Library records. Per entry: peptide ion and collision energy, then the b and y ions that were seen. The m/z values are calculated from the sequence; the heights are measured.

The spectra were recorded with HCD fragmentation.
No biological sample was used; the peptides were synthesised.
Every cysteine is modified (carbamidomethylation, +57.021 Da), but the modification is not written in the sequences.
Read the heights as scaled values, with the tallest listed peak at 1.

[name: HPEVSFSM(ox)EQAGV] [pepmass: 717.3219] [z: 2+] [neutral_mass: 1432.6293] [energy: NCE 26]
118.086 [0.08] "y1",
175.108 [0.17] "y2",
235.119 [0.12] "b2",
246.145 [0.26] "y3",
364.162 [0.03] "b3",
374.203 [0.06] "y4",
392.685 [0.01] "b7 2+",
463.230 [0.14] "b4",
466.203 [0.06] "b8 2+",
503.246 [0.03] "y5",
530.724 [0.49] "b9 2+",
550.262 [0.09] "b5",
594.753 [0.46] "b10 2+",
630.272 [1.00] "b11 2+",
650.281 [0.08] "y6",
658.782 [0.17] "b12 2+",
697.330 [0.29] "b6",
737.313 [0.04] "y7",
784.362 [0.19] "b7",
884.382 [0.01] "y8",
931.398 [0.40] "b8",
971.414 [0.02] "y9",
1060.440 [0.31] "b9",
1188.499 [0.42] "b10",
1259.536 [0.10] "b11",
1316.558 [0.06] "b12"

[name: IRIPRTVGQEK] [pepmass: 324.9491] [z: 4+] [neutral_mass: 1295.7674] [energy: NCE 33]
147.113 [0.94] "y1",
212.815 [0.08] "b5 3+",
270.192 [1.00] "b2",
276.155 [0.16] "y2",
318.719 [0.94] "b5 2+",
369.243 [0.47] "b6 2+",
383.277 [0.27] "b3",
418.777 [0.10] "b7 2+",
447.288 [0.19] "b8 2+",
461.235 [0.10] "y4"

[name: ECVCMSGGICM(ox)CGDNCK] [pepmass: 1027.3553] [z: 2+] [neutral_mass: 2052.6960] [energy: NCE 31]
290.081 [1.00] "b2",
307.143 [0.33] "y2",
389.149 [0.21] "b3",
421.186 [0.37] "y3",
536.213 [0.21] "y4",
593.235 [0.63] "y5",
753.265 [0.64] "y6",
753.269 [0.64] "y13 2+",
1060.332 [0.47] "y8",
1230.437 [0.28] "y10",
1287.458 [0.55] "y11",
1374.490 [0.81] "y12",
1505.531 [0.34] "y13",
1665.562 [0.41] "y14"

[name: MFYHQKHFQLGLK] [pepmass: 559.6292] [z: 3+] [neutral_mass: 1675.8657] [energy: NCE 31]
147.113 [0.77] "y1",
260.197 [0.15] "y2",
279.116 [0.35] "b2",
317.218 [0.20] "y3",
421.748 [0.20] "y7 2+",
430.302 [0.10] "y4",
549.825 [0.10] "y9 2+",
558.361 [0.10] "y5",
618.354 [0.49] "y10 2+",
624.293 [0.08] "b9 2+",
680.835 [0.09] "b10 2+",
699.886 [1.00] "y11 2+",
705.429 [0.29] "y6",
707.297 [0.08] "b5",
709.345 [0.21] "b11 2+",
765.887 [0.19] "b12 2+",
773.420 [0.78] "y12 2+",
842.488 [0.17] "y7",
970.583 [0.21] "y8",
1098.642 [0.12] "y9"

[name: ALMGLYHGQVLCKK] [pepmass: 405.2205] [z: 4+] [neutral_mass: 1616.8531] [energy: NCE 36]
147.113 [0.92] "y1",
185.128 [0.53] "b2",
274.665 [0.04] "y4 2+",
275.208 [0.56] "y2",
373.190 [0.07] "b4",
422.213 [0.37] "b8 2+",
435.238 [0.98] "y3",
485.269 [0.91] "y8 2+",
486.274 [0.15] "b5",
548.323 [0.59] "y4",
566.800 [0.21] "y9 2+",
647.391 [0.27] "y5",
651.853 [0.14] "y11 2+",
775.449 [0.13] "y6",
832.471 [1.00] "y7",
969.530 [0.34] "y8"

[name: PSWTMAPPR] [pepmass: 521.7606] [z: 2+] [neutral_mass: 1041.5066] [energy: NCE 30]
175.119 [0.11] "y1",
185.092 [0.43] "b2",
272.172 [0.05] "y2",
369.224 [0.58] "y3",
371.171 [0.12] "b3",
429.718 [0.02] "y7 2+",
440.262 [0.58] "y4",
472.219 [0.15] "b4",
571.302 [0.76] "y5",
603.260 [0.04] "b5",
672.350 [1.00] "y6",
674.297 [0.06] "b6",
858.429 [0.78] "y7",
945.461 [0.71] "y8"

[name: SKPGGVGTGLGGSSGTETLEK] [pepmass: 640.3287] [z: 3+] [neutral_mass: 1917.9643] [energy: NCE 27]
147.113 [0.26] "y1",
214.119 [0.08] "b5 2+",
216.134 [0.21] "b2",
276.155 [0.15] "y2",
371.198 [0.09] "b9 2+",
389.239 [0.09] "y3",
432.719 [0.07] "y8 2+",
476.235 [0.11] "y9 2+",
490.287 [0.19] "y4",
526.298 [0.12] "b6",
533.257 [0.13] "y11 2+",
583.320 [0.24] "b7",
600.304 [0.09] "b15 2+",
619.330 [0.28] "y5",
684.367 [0.14] "b8",
720.377 [0.37] "y6",
741.389 [0.56] "b9",
777.399 [0.90] "y7",
822.415 [0.18] "b19 2+",
852.426 [0.16] "y19 2+",
854.473 [0.42] "b10",
864.431 [0.83] "y8",
911.495 [0.21] "b11",
951.463 [0.39] "y9",
968.516 [0.17] "b12",
1008.484 [0.39] "y10",
1065.506 [1.00] "y11"

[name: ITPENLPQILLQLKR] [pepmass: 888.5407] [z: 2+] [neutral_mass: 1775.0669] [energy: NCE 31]
175.119 [0.05] "y1",
215.139 [0.04] "b2",
303.214 [0.02] "y2",
416.298 [0.03] "y3",
441.234 [0.01] "b4",
544.357 [0.04] "y4",
554.864 [0.07] "y9 2+",
555.277 [0.06] "b5",
611.406 [0.01] "y10 2+",
657.441 [0.06] "y5",
668.361 [0.04] "b6",
732.948 [0.02] "y12 2+",
770.525 [0.08] "y6",
781.475 [0.50] "y13 2+",
831.999 [0.06] "y14 2+",
883.609 [0.04] "y7",
1011.667 [0.03] "y8",
1108.720 [1.00] "y9",
1221.804 [0.07] "y10",
1335.847 [0.07] "y11",
1464.890 [0.01] "y12",
1561.942 [0.05] "y13"

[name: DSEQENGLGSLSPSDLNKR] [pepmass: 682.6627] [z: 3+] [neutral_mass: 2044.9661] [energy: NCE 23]
203.066 [0.18] "b2",
332.109 [0.14] "b3",
415.230 [0.15] "y7 2+",
458.746 [0.19] "y8 2+",
460.167 [0.16] "b4",
515.288 [0.07] "y9 2+",
530.341 [0.01] "y4",
558.804 [0.09] "y10 2+",
587.315 [0.58] "y11 2+",
589.210 [0.14] "b5",
643.857 [0.12] "y12 2+",
672.367 [0.40] "y13 2+",
703.253 [0.03] "b6",
729.389 [0.78] "y14 2+",
760.274 [0.02] "b7",
793.910 [1.00] "y15 2+",
829.453 [0.16] "y7",
857.940 [0.90] "y16 2+",
873.358 [0.03] "b8",
916.485 [0.08] "y8",
922.461 [0.31] "y17 2+",
1173.622 [0.02] "y11"

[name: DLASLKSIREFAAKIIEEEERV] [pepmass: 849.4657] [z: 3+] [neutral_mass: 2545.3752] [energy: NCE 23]
274.187 [0.06] "y2",
300.155 [0.10] "b3",
403.230 [0.24] "y3",
532.273 [0.10] "y4",
572.814 [0.11] "y9 2+",
661.315 [0.21] "y5",
666.370 [0.09] "b12 2+",
701.888 [0.12] "b13 2+",
717.385 [0.13] "y12 2+",
765.936 [1.00] "b14 2+",
790.358 [0.31] "y6",
822.478 [0.86] "b15 2+",
879.020 [0.35] "b16 2+",
903.442 [0.43] "y7",
943.541 [0.34] "b17 2+",
960.015 [0.23] "y16 2+",
1016.526 [0.33] "y8",
1024.063 [0.11] "y17 2+",
1072.583 [0.34] "b19 2+",
1124.121 [0.11] "y19 2+"

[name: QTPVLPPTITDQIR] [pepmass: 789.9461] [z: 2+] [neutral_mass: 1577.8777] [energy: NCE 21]
175.119 [0.02] "y1",
230.114 [0.13] "b2",
416.262 [0.02] "y3",
426.235 [0.06] "b4",
520.790 [0.37] "y9 2+",
539.319 [0.36] "b5",
577.332 [0.06] "y10 2+",
636.372 [0.01] "b6",
675.393 [0.67] "y12 2+",
725.917 [0.02] "y13 2+",
943.521 [0.06] "y8",
1040.573 [1.00] "y9",
1153.658 [0.07] "y10",
1252.726 [0.01] "y11",
1349.779 [0.12] "y12"

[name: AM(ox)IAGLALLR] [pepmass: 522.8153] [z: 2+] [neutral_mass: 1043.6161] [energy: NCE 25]
175.119 [0.05] "y1",
219.080 [0.89] "b2",
288.203 [0.05] "y2",
332.164 [0.44] "b3",
401.287 [0.06] "y3",
403.201 [0.20] "b4",
413.779 [0.03] "y8 2+",
460.222 [0.05] "b5",
472.324 [0.19] "y4",
487.297 [0.12] "y9 2+",
573.307 [0.05] "b6",
585.408 [0.09] "y5",
642.430 [0.76] "y6",
644.344 [0.02] "b7",
713.467 [0.94] "y7",
757.428 [0.01] "b8",
826.551 [1.00] "y8",
870.512 [0.01] "b9"